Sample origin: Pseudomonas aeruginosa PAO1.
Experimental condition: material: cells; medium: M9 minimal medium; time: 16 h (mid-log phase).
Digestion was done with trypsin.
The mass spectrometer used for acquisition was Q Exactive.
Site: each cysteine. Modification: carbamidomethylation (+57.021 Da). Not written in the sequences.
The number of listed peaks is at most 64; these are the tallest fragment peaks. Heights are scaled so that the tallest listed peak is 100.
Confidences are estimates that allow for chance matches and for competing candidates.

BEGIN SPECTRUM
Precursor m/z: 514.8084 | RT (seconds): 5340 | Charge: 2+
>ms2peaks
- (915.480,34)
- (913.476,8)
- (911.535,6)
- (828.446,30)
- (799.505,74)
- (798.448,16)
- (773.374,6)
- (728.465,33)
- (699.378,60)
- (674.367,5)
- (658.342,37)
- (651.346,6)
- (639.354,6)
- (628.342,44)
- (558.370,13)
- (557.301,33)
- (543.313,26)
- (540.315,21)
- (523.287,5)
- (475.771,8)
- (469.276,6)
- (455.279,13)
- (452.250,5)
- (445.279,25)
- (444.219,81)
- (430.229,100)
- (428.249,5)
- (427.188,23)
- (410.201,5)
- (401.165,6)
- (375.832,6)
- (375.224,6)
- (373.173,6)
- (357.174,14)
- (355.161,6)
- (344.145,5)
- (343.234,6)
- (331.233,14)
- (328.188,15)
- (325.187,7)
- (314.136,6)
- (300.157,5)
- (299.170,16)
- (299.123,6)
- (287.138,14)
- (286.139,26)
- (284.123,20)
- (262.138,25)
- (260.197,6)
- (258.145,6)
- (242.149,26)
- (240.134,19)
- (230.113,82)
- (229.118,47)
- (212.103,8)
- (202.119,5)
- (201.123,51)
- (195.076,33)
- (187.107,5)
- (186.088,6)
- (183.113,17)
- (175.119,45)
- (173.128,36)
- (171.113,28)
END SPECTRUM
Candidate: TQAGLINAIK (0.99)
Mods: none
Formula: C45H81N13O14
Mass error: -0.3 ppm
Intensity explained: 23%
Bond coverage: 5 of 9
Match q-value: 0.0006
From protein: Dehydrogenase (PA0943, Q9I515)
Protein positions: 171-180
Species: Pseudomonas aeruginosa
Precursor neutral mass: 1027.602 Da
Residues whose order the peaks leave open: T1-Q2, G4-I6, I9-K10
Fragment ions: 202.119 (a2), 212.103 (b2-H2O), 230.113 (b2), 242.149 (int(AGL)), 260.197 (y2), 284.123 (b3-NH3), 299.170 (int(INA)), 331.233 (y3), 428.249 (y4-NH3), 445.279 (y4), 728.465 (y7), 799.505 (y8)
Probably co-isolated: LDVAALPGDR, charge 2, m/z 513.78; its peaks: 175.119 (y1), 229.118 (b2), 328.188 (b3), 444.219 (y4), 557.301 (y5), 628.342 (y6), 699.378 (y7), 798.448 (y8), 913.476 (y9)